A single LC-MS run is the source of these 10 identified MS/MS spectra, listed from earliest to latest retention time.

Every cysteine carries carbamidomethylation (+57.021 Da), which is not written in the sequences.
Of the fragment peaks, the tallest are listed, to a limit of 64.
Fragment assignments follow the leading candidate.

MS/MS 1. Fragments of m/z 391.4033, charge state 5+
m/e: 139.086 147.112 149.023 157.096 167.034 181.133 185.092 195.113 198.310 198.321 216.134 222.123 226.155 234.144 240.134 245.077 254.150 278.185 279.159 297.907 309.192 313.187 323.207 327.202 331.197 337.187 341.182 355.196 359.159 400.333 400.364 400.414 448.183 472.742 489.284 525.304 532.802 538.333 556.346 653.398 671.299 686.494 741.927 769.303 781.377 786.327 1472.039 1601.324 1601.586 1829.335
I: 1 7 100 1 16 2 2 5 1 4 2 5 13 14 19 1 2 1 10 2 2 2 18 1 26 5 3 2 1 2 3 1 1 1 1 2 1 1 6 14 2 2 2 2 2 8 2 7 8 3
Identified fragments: y1 +K 147.112; y2 +S 234.144; y3 +P 331.197; y5 +PK 556.346; y6 +P 653.398; y6++ 327.202; b3 +EKP 355.196; y2-H2O 216.134; y3-H2O 313.187; y3-H2O++ 157.096; y5-H2O 538.333; b2-H2O 240.134; b3-H2O 337.187; b7-H2O 781.377; internal-KPP 323.207; internal-PKD 341.182; internal-PKDSNE 671.299
Putative peptide: EKPKDSNEDEKPPKPSK
Conf.: 90%
Backbone bonds with an ion: 6 of 16
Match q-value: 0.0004
Protein: Elongation factor 1-gamma, putative (G4LXB1)
Measured neutral mass: 1951.980 Da
Residues the ladder does not order: E1-P3, K4-K11, P13-K14

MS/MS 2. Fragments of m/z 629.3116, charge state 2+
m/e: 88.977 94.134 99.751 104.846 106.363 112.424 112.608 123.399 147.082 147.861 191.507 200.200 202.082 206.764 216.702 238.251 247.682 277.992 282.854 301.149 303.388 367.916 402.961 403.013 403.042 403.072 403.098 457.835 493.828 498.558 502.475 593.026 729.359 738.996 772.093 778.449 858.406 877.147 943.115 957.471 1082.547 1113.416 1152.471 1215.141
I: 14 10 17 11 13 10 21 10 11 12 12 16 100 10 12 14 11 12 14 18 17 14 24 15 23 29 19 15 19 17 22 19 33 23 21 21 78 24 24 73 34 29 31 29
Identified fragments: y6 729.359; y7 +E 858.406; y8 +V 957.471; b2 +SN 202.082; b3 +V 301.149
Putative peptide: SNVVESTQHTR
Conf.: 90%
Backbone bonds with an ion: 4 of 10
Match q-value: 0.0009
Protein: Putative heat shock protein (G4V8X9)
Measured neutral mass: 1256.609 Da
Residues the ladder does not order: S1-N2, S6-R11

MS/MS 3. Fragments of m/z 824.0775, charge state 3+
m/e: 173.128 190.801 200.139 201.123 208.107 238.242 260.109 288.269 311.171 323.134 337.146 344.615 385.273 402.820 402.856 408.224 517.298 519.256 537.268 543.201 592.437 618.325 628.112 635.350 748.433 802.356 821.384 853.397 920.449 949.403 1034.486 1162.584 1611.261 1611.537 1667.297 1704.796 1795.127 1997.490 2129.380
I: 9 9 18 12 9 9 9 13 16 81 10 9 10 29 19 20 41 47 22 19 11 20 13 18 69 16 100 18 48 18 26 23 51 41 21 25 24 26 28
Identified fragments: y5 517.298; y8 +SGC 821.384; y9 +V 920.449; y10 +N 1034.486; y11 +K 1162.584; y16 1704.796; b2-H2O 208.107; b3-NH3 323.134; b5-NH3 537.268; b6-H2O 635.350; b7-H2O 748.433; internal-TV-CO 173.128; internal-TV 201.123; internal-PSNED 543.201
Putative peptide: QPNITVLPSNEDKNVSGCPSSVK
Conf.: 90%
Backbone bonds with an ion: 6 of 22
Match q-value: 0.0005
Protein: Nuclear movement protein related (A0A3Q0KLF0)
Measured neutral mass: 2469.211 Da
Residues the ladder does not order: Q1-L7, P8-D12, S16-C18, P19-K23

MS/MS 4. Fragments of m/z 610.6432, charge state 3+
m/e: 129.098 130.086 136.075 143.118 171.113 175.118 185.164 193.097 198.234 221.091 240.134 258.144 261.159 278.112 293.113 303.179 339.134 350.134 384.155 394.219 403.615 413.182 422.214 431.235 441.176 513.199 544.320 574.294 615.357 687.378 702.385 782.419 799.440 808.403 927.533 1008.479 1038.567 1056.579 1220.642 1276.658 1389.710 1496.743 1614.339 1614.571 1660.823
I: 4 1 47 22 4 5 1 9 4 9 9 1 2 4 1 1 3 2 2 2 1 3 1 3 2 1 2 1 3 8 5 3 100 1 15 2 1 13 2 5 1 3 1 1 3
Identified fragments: y1 +R 175.118; y2 +Q 303.179; y3 +Q 431.235; y4 +I 544.320; y5 +A 615.357; y6 +S 702.385; y7 +P 799.440; y8 +K 927.533; y9 +E 1056.579; y11 +GY 1276.658; y13 +GY 1496.743; b2 +GI 171.113; y7-NH3 782.419; y9-H2O 1038.567; a2 143.118; internal-YG-CO 193.097; internal-YG 221.091; internal-EK-H2O 240.134; internal-EK 258.144; internal-GYG 278.112; internal-YE 293.113; internal-GYE 350.134; internal-YGY 384.155; internal-YGYG 441.176; internal-YGYE 513.199; Y immonium 136.075
Putative peptide: GIYGYGYEKPSAIQQR
Conf.: 99%
Backbone bonds with an ion: 12 of 15
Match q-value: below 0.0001
Protein: RNA helicase (G4LXB6)
Measured neutral mass: 1828.908 Da
Residues the ladder does not order: G1-I2, G4-Y5, G6-Y7

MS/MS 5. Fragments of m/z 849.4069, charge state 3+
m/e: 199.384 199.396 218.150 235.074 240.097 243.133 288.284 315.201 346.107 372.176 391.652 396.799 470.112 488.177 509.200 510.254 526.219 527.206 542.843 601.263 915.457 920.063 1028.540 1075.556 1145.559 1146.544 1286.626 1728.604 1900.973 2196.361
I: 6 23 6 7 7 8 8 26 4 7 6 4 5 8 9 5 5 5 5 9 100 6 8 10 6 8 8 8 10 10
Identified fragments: y2 +AK 218.150; y3 +P 315.201; y8 915.457; y9 +L 1028.540; y11 +EE 1286.626; b2-NH3 240.097; b5-H2O 526.219; b5-NH3 527.206; internal-SM[+15.9949] 235.074; internal-LE 243.133; internal-LEE 372.176; internal-PETC 488.177; internal-PETCL 601.263
Putative peptide: QQATDLQQSM[+15.9949]LEELPETCLPAK
Conf.: 90%
Backbone bonds with an ion: 5 of 21
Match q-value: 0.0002
Measured neutral mass: 2545.199 Da
Residues the ladder does not order: Q1-L11, P15-L19, A21-K22

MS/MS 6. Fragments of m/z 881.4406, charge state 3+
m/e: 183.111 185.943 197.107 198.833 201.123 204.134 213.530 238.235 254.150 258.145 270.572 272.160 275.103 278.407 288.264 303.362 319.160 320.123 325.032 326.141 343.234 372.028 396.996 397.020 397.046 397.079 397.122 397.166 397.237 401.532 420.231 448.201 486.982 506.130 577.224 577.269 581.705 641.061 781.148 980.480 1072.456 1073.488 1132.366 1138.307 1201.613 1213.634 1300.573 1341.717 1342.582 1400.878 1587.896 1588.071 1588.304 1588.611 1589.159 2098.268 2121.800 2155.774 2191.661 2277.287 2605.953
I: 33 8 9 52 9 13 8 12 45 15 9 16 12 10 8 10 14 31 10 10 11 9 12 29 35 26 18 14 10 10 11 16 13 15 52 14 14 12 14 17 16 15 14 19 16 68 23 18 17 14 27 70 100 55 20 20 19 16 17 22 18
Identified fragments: y2 +GK 204.134; y3 +D 319.160; y4 +E 448.201; y11 1213.634; y12 +K 1341.717; b2 +LS 201.123; b3 +A 272.160; b2-H2O 183.111; b3-H2O 254.150
Putative peptide: LSAVYGGTYM[+15.9949]LEKPVDEIVIEDGK
Conf.: 90%
Backbone bonds with an ion: 7 of 23
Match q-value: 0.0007
Protein: Rab GDP dissociation inhibitor (G4VC25)
Measured neutral mass: 2641.300 Da
Residues the ladder does not order: L1-S2, V4-E12, P14-I20, G23-K24

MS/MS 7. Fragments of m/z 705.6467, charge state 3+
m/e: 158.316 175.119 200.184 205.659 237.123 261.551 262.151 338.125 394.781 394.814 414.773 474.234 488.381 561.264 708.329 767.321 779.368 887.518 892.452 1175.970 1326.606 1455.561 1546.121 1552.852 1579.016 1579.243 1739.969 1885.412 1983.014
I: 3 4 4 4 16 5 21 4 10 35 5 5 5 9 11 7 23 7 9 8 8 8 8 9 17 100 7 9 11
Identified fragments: y1 +R 175.119; y2 +S 262.151; y4 +PD 474.234; y5 +S 561.264; y6 +F 708.329; y7 +A 779.368; y8 +I 892.452; a2 237.123
Putative peptide: TYDGDPADTWTIAFSPDSR
Conf.: 90%
Backbone bonds with an ion: 7 of 18
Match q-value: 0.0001
Measured neutral mass: 2113.918 Da
Residues the ladder does not order: T1-T11, P16-D17

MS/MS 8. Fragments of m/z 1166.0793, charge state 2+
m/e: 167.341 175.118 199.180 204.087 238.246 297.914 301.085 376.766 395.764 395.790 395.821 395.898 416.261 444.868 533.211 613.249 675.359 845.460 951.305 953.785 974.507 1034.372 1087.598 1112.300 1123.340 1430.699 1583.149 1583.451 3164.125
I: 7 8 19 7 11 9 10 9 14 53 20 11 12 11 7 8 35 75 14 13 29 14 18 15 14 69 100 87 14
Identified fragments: y1 +R 175.118; y3 +LQ 416.261; y5 +MQ 675.359; y7 +GI 845.460; y8 +E 974.507; y9 +L 1087.598; y12 +DNN 1430.699; a2 199.180
Putative peptide: LIESTDELDNNLEGIMQLQR
Conf.: 90%
Backbone bonds with an ion: 7 of 19
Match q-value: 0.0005
Protein: Spectrin beta chain (A0A3Q0KNV9)
Measured neutral mass: 2330.144 Da
Residues the ladder does not order: L1-L8, D9-N11, G14-I15, M16-Q17, L18-Q19

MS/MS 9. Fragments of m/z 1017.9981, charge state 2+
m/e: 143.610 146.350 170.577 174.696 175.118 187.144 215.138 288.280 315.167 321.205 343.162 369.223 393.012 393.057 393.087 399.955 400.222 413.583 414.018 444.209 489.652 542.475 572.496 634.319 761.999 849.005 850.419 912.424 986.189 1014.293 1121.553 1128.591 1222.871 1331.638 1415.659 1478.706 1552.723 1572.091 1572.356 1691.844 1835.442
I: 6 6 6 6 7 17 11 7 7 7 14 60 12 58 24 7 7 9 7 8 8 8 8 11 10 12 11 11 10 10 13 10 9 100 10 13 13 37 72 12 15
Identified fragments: y5 634.319; y11 1331.638; y12 +F 1478.706; b2 +TL 215.138; b4 +ND 444.209; a2 187.144; internal-LND 343.162
Putative peptide: TLNDLFPNMLNQWETAK
Conf.: 90%
Backbone bonds with an ion: 5 of 16
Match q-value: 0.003
Protein: Transcription factor BTF3 (G4VLL3)
Measured neutral mass: 2033.982 Da
Residues the ladder does not order: T1-L2, N3-D4, P7-Q12, W13-K17

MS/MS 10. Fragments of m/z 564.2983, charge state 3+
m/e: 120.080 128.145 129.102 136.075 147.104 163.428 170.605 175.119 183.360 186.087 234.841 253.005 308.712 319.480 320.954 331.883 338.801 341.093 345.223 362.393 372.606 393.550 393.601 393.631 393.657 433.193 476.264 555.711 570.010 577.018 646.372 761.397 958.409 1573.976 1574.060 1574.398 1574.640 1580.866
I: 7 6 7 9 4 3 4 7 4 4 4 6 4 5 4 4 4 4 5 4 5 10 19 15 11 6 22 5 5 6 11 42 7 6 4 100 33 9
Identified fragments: y1 +R 175.119; y3 +VA 345.223; y4 +M 476.264; y6 +GI 646.372; y7 +D 761.397; F immonium 120.080
Putative peptide: FNEILDVVDGIMVAR
Conf.: 90%
Backbone bonds with an ion: 5 of 14
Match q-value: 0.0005
Protein: Pyruvate kinase (A0A3Q0KH21)
Measured neutral mass: 1689.873 Da
Residues the ladder does not order: F1-V8, G10-I11, V13-A14

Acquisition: In terms of species, the sample is from Schistosoma mansoni. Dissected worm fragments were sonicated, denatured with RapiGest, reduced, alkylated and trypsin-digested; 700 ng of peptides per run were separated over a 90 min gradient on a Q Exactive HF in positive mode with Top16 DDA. Experimental condition: material: esophageal fragment of adult worm; time: adult, 45 days after mouse infection. enzyme=trypsin. Instrument of acquisition: Q Exactive HF.